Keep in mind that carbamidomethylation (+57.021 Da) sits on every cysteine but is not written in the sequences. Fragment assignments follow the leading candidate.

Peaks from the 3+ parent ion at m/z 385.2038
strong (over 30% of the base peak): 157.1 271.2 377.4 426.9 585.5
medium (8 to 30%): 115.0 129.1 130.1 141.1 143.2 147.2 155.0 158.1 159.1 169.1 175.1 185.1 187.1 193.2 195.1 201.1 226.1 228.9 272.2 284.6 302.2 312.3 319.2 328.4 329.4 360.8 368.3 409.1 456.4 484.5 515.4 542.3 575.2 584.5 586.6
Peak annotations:
- y4²⁺, 271.2
- y6²⁺, 377.4
- y1-H2O, 157.1
- y7²⁺, 426.9
- y1, 175.1
- b2, 187.1
- b3, 302.2
- y8²⁺, 484.5
- b2-H2O, 169.1
Best match: ADDVPDLRPR
Match probability: 0.99
Runners-up: none in contention
Share of listed intensity explained: 38%
Backbone bonds with an ion: 5 of 9
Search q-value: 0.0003
Protein match: CopG family transcriptional regulator (KEC54_21565, A0A2N9ALS8)
Location: 2-11
Precursor neutral mass: 1152.590 Da

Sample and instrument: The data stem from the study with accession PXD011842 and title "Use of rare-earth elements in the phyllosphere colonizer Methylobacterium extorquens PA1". Derived from Methylorubrum extorquens PA1. Sample conditions: strain: PA1; material: bacterial cells. The peptides come from proteins digested with trypsin. Recorded with HCD fragmentation (instrument: Orbitrap Fusion). Fragment m/z values are accurate only to about 0.5.